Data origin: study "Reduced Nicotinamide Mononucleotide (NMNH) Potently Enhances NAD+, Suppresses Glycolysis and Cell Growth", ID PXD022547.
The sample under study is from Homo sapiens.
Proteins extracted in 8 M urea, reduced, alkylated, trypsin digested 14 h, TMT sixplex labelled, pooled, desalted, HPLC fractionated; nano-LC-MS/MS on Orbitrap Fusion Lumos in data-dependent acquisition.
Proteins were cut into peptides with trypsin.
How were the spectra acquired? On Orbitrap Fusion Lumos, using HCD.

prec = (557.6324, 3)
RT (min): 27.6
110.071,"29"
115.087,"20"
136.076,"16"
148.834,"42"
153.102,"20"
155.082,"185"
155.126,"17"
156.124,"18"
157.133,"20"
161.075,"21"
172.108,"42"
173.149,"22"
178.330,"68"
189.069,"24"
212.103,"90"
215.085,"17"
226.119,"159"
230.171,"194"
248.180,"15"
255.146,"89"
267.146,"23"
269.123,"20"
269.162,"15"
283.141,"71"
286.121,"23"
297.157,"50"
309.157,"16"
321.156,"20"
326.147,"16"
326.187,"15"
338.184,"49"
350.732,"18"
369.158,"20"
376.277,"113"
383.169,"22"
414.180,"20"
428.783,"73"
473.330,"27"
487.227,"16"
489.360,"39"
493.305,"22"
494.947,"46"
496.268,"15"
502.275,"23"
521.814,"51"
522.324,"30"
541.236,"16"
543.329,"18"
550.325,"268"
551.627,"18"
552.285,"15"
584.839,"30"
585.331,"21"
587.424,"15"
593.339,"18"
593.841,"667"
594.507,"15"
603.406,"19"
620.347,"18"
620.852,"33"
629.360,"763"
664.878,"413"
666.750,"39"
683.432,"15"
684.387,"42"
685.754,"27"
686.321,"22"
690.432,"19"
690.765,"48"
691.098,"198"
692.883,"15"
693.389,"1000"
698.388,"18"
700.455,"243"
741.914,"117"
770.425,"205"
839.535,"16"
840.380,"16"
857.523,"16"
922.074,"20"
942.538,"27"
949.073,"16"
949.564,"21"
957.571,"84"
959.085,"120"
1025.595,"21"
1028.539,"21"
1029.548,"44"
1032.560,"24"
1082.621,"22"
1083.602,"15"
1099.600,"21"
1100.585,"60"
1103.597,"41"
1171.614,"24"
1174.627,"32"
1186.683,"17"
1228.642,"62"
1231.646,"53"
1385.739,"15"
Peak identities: y1+ +K(+229.16) = 376.277, y2+ +L = 489.360, y3+ +N = 603.406, y4+ +P = 700.455, y4++ = 350.732, y5++ +R = 428.783, y6++ +E = 493.305, y7++ +G = 521.814, y8++ +G = 550.325, y9+ +S = 1186.683, y9++ = 593.841, y10++ +A = 629.360, y11++ +A = 664.878, y12++ +G = 693.389, y13++ +P = 741.914, y13+++ = 494.947, y14++ +G = 770.425, b2+ +MG = 189.069, b3+ +P = 286.121, b5+ +GA = 414.180, y4-NH3+ = 683.432, y5-NH3+ = 839.535, y7-NH3+ = 1025.595, y8-NH3+ = 1082.621, y9-H2O++ = 584.839, y9-NH3++ = 585.331, y10-NH3++ = 620.852, y12-H2O++ = 684.387, a2+ = 161.075, precursor-H2O+++ = 551.627, GP internal = 155.082, PN internal = 212.103, PGA internal = 226.119, GPGA internal = 283.141, PGAA internal = 297.157, intact tag = 230.171
Possible peptides:
- MGPGAASGGERPNLK(+229.16)	99%
Matched intensity: 72%
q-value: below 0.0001
Order not fixed by the main ion series: none